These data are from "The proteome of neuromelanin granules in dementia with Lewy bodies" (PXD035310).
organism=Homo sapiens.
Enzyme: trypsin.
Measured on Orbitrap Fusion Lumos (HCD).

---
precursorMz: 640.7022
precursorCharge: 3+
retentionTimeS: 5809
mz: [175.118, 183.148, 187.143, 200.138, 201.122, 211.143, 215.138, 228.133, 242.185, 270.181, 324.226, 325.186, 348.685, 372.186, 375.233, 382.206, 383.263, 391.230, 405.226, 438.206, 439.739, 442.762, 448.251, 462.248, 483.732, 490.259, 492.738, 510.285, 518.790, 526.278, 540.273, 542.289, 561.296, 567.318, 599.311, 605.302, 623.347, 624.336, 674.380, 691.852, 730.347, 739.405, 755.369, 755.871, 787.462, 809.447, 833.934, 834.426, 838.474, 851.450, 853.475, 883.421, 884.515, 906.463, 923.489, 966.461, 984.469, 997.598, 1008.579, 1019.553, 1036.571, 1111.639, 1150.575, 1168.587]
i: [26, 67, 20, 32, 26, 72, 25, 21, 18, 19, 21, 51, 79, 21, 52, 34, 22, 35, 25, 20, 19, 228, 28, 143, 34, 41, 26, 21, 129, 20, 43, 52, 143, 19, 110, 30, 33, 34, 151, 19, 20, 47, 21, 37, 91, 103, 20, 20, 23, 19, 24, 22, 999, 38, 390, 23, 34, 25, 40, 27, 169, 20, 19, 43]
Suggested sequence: (+57.02)-KEGGLGPLNIPLLADVTR (less likely, 30%) or K(+57.02)EGGLGPLNIPLLADVTR (less likely, 15%) or KE(+57.02)GGLGPLNIPLLADVTR (less likely, 15%)
The peaks do not settle the modification site.
Measured neutral mass: 1919.085 Da
Interpreted peaks (first sequence): 884.515 y8, 923.489 b9, 442.762 y8++, 1036.571 b10, 674.380 y6, 561.296 y5, 462.248 b9++, 518.790 b10++, 599.311 b6, 809.447 b8, 787.462 y7, 348.685 b7++, 211.143 int(PL), 183.148 int(PL-CO), 542.289 b5, 375.233 y3, 325.186 int(PLN), 490.259 y4, 1008.579 a10, 906.463 b9-NH3, 382.206 int(GPLN), 200.138 int(LN-CO), 1019.553 b10-NH3, 175.118 y1, 201.122 int(VT), 997.598 y9, 405.226 b8++, 228.133 int(LN), 372.186 b3, 324.226 int(IPL), 1111.639 y10, 567.318 b11++